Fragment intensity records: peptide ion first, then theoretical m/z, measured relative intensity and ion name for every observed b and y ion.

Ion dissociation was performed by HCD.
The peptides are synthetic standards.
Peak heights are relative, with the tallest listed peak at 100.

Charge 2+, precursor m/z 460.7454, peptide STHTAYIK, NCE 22
147.113 20 y1
189.087 9 b2
260.197 6 y2
326.146 11 b3
366.706 100 y6++
417.229 13 y7++
423.260 3 y3
427.194 5 b4
494.297 6 y4
498.231 4 b5
595.345 27 y5
661.294 15 b6
732.404 23 y6
774.378 13 b7

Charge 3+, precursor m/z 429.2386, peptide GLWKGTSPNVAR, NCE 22
171.113 22 b2
173.116 1 y3++
175.119 4 y1
246.156 23 y2
278.664 100 y5++
322.180 11 y6++
322.182 11 b6++
345.224 26 y3
357.192 5 b3
365.698 2 b7++
414.224 4 b8++
459.267 30 y4
465.262 13 y9++
471.246 5 b9++
485.287 1 b4
520.780 1 b10++
556.320 39 y5
558.301 97 y10++
643.352 13 y6
643.356 13 b6
730.388 38 b7
744.400 1 y7
801.421 17 y8
941.484 7 b9

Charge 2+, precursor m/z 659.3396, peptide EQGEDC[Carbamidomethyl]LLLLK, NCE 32
147.113 85 y1
258.108 26 b2
260.197 95 y2
315.130 5 b3
373.281 94 y3
380.243 1 y6++
437.757 2 y7++
444.173 1 b4
486.365 57 y4
530.789 1 y9++
594.818 1 y10++
599.449 24 y5
719.230 1 b6
759.480 43 y6
832.314 3 b7
874.507 75 y7
945.398 2 b8
1003.549 14 y8
1060.571 100 y9

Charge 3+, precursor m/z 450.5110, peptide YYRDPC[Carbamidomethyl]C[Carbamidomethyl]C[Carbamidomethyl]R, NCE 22
168.078 1 y2++
175.119 1 y1
242.121 1 b3++
248.094 2 y3++
299.635 12 b4++
327.134 3 b2
328.109 1 y4++
335.150 6 y2
348.161 4 b5++
376.635 45 y5++
428.176 7 b6++
434.149 1 y6++
483.235 1 b3
495.180 32 y3
508.192 1 b7++
512.200 61 y7++
593.731 100 y8++
598.262 27 b4
655.211 6 y4
695.315 2 b5
752.264 6 y5
855.345 1 b6
867.291 1 y6
1015.376 1 b7

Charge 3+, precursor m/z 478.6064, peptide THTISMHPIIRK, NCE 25
147.113 5 y1
239.114 52 b2
303.214 1 y2
313.721 52 y5++
340.162 6 b3
382.250 7 y6++
404.692 19 b7++
416.298 7 y3
447.771 2 y7++
453.246 2 b4
491.287 13 y8++
529.382 4 y4
540.278 4 b5
547.829 16 y9++
566.303 1 b10++
598.353 100 y10++
626.435 68 y5
644.353 5 b11++
666.882 1 y11++
671.318 10 b6
763.494 3 y6
808.377 7 b7
894.534 1 y7
981.566 3 y8

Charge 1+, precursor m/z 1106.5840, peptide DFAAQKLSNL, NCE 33
246.145 2 y2
263.103 40 b2
333.177 2 y3
334.140 100 b3
405.177 62 b4
446.261 1 y4
533.235 23 b5
574.356 32 y5
661.330 8 b6
702.414 7 y6
773.452 5 y7
774.414 56 b7
861.446 14 b8
975.489 5 b9
991.557 2 y9

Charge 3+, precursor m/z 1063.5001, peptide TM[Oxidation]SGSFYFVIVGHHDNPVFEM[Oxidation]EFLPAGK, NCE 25
249.090 81 b2
336.122 14 b3
372.224 100 y4
393.144 7 b4
904.907 11 b16++
970.952 35 y17++
1020.486 23 y18++
1077.028 40 y19++
1126.562 13 y20++
1200.096 34 y21++
1281.628 31 y22++
1398.678 11 y24++
1427.189 13 y25++
1470.705 60 y26++

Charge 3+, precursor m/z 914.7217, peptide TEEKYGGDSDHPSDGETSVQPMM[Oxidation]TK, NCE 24
231.098 32 b2
248.160 8 y2
360.140 32 b3
395.196 12 y3
488.235 26 b4
610.247 48 b11++
623.289 100 y5
651.298 32 b5
702.289 19 b13++
751.348 18 y6
759.803 52 b14++
762.339 82 y14++
788.313 9 b15++
830.869 29 y15++
852.835 20 b16++
880.368 44 b8
888.382 13 y16++
903.358 23 b17++
931.898 39 y17++
937.448 11 y8
946.874 14 b18++
996.409 30 b19++
1017.923 19 y19++
1038.496 23 y9
1046.433 79 y20++
1060.438 73 b20++
1082.427 23 b10
1127.965 97 y21++
1174.485 13 b22++
1192.012 11 y22++
1219.486 54 b11
1224.560 30 y11
1256.534 28 y23++
1426.619 9 y13
1523.672 27 y14

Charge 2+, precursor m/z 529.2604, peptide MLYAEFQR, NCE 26
175.119 3 y1
245.132 33 b2
303.178 2 y2
407.198 9 y6++
408.195 8 b3
450.246 9 y3
463.740 2 y7++
479.232 2 b4
579.289 18 y4
608.275 1 b5
650.326 38 y5
755.343 1 b6
813.389 100 y6
926.473 13 y7

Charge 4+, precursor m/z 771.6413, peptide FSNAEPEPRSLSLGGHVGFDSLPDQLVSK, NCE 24
147.113 1 y1
234.145 2 y2
235.108 5 b2
333.213 1 y3
349.151 2 b3
393.721 4 y7++
420.188 3 b4
549.230 4 b5
574.356 1 y5
593.632 1 b17+++
612.639 1 b18+++
700.004 1 b20+++
702.872 1 y13++
714.859 1 b13++
729.015 1 b21+++
743.370 1 b14++
766.710 2 b22+++
770.413 5 y22+++
771.402 100 y14++
786.436 8 y7
828.423 1 y16++
840.410 2 b16++
845.778 26 y24+++
888.792 8 y25+++
912.471 7 y26+++
928.481 1 y18++
950.486 13 y27+++
950.807 18 b27+++
979.496 6 y28+++
979.817 9 b28+++
986.552 2 y9
1093.019 2 b21++
1149.561 1 b22++
1305.668 2 y12

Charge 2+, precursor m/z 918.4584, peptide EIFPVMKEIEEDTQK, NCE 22
147.113 7 y1
243.134 16 b2
275.171 7 y2
376.219 23 y3
390.202 6 b3
491.246 13 y4
586.324 6 b5
620.289 7 y5
717.364 13 b6
723.861 100 y12++
749.331 6 y6
797.395 70 y13++
845.459 14 b7
853.937 10 y14++
862.415 13 y7
991.458 13 y8
1119.553 18 y9
1250.593 11 y10
1446.714 26 y12
1460.698 14 b12

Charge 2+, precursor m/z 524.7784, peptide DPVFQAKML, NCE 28
132.102 100 y1
213.087 28 b2
263.142 15 y2
312.155 36 b3
391.237 6 y3
459.224 19 b4
459.231 19 b8++
462.274 11 y4
467.265 17 y8++
590.333 19 y5
737.401 46 y6
786.414 8 b7
836.470 10 y7
917.455 19 b8